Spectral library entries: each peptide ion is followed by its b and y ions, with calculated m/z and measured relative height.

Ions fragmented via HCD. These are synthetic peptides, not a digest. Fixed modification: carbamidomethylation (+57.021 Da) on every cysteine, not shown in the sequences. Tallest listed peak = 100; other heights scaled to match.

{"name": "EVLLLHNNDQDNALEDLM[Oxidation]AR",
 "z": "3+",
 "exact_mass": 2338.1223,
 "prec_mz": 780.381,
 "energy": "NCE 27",
 "ms2": [[175.119, 4, "y1"], [229.118, 23, "b2"], [246.156, 8, "y2"], [342.202, 13, "b3"], [375.676, 1, "y6^2+"], [393.191, 10, "y3"], [432.218, 7, "y7^2+"], [455.286, 6, "b4"], [467.737, 1, "y8^2+"], [506.276, 17, "y4"], [524.775, 3, "b9^2+"], [568.370, 2, "b5"], [588.804, 2, "b10^2+"], [621.302, 46, "y5"], [646.318, 10, "b11^2+"], [703.339, 13, "b12^2+"], [705.429, 3, "b6"], [738.857, 65, "b13^2+"], [750.345, 100, "y6"], [795.400, 2, "b14^2+"], [819.472, 2, "b7"], [863.429, 62, "y7"], [886.387, 5, "y15^2+"], [934.466, 18, "y8"], [942.929, 5, "y16^2+"], [999.471, 5, "y17^2+"], [1047.494, 6, "b18^2+"], [1048.509, 16, "y9"], [1048.542, 16, "b9"], [1056.013, 11, "y18^2+"], [1105.547, 1, "y19^2+"], [1163.536, 7, "y10"], [1176.601, 5, "b10"], [1291.628, 7, "b11"], [1405.671, 2, "b12"], [1476.708, 5, "b13"], [1589.792, 1, "b14"]]}

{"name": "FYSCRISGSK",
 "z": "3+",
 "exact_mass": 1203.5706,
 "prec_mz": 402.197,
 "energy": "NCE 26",
 "ms2": [[147.113, 5, "y1"], [234.145, 2, "y2"], [291.166, 1, "y3"], [311.139, 3, "b2"], [378.198, 3, "y4"], [404.211, 4, "y7^2+"], [447.727, 100, "y8^2+"], [491.282, 1, "y5"], [529.258, 65, "y9^2+"], [647.383, 1, "y6"], [807.414, 1, "y7"], [894.446, 1, "y8"]]}

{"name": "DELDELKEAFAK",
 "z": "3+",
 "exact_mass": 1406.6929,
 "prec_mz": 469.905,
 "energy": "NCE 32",
 "ms2": [[147.113, 34, "y1"], [183.113, 6, "y3^2+"], [218.150, 29, "y2"], [218.631, 1, "y4^2+"], [245.077, 83, "b2"], [347.200, 10, "y6^2+"], [358.161, 32, "b3"], [365.218, 17, "y3"], [403.742, 23, "y7^2+"], [436.255, 25, "y4"], [468.263, 18, "y8^2+"], [473.188, 1, "b4"], [525.777, 100, "y9^2+"], [565.298, 46, "y5"], [582.319, 85, "y10^2+"], [646.840, 4, "y11^2+"], [693.393, 43, "y6"], [806.477, 24, "y7"], [935.520, 12, "y8"], [1043.489, 1, "b9"], [1050.547, 11, "y9"]]}

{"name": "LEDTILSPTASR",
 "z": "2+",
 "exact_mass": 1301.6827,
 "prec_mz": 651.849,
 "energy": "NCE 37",
 "ms2": [[175.119, 10, "y1"], [243.134, 30, "b2"], [262.151, 3, "y2"], [333.188, 3, "y3"], [358.161, 14, "b3"], [434.236, 2, "y4"], [459.209, 12, "b4"], [531.289, 34, "y5"], [572.293, 2, "b5"], [618.321, 61, "y6"], [731.405, 100, "y7"], [844.489, 23, "y8"], [945.536, 18, "y9"], [1060.563, 33, "y10"], [1189.606, 5, "y11"]]}

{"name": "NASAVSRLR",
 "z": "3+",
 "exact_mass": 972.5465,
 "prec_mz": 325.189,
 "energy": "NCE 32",
 "ms2": [[175.119, 92, "y1"], [186.087, 8, "b2"], [222.656, 4, "y3^2+"], [266.172, 76, "y4^2+"], [288.203, 21, "y2"], [315.706, 100, "y5^2+"], [351.224, 65, "y6^2+"], [394.741, 66, "y7^2+"], [430.259, 16, "y8^2+"], [444.304, 2, "y3"], [531.336, 14, "y4"], [630.405, 5, "y5"]]}

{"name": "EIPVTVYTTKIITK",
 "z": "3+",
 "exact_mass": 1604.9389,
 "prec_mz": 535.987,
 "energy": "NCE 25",
 "ms2": [[147.113, 1, "y1"], [243.134, 11, "b2"], [248.160, 1, "y2"], [361.245, 1, "y3"], [402.763, 1, "y7^2+"], [474.329, 1, "y4"], [484.295, 3, "y8^2+"], [533.829, 3, "y9^2+"], [584.353, 22, "y10^2+"], [602.424, 1, "y5"], [633.887, 8, "y11^2+"], [682.413, 100, "y12^2+"], [703.471, 1, "y6"], [804.519, 2, "y7"], [967.582, 5, "y8"], [1066.651, 1, "y9"], [1167.698, 3, "y10"]]}

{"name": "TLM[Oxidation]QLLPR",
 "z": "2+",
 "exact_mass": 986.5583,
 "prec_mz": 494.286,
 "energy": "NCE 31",
 "ms2": [[175.119, 14, "y1"], [215.139, 30, "b2"], [272.172, 77, "y2"], [313.703, 1, "y5^2+"], [362.174, 8, "b3"], [385.256, 52, "y3"], [387.221, 34, "y6^2+"], [443.763, 7, "y7^2+"], [490.233, 7, "b4"], [498.340, 56, "y4"], [603.317, 7, "b5"], [626.398, 94, "y5"], [773.434, 100, "y6"], [886.518, 2, "y7"]]}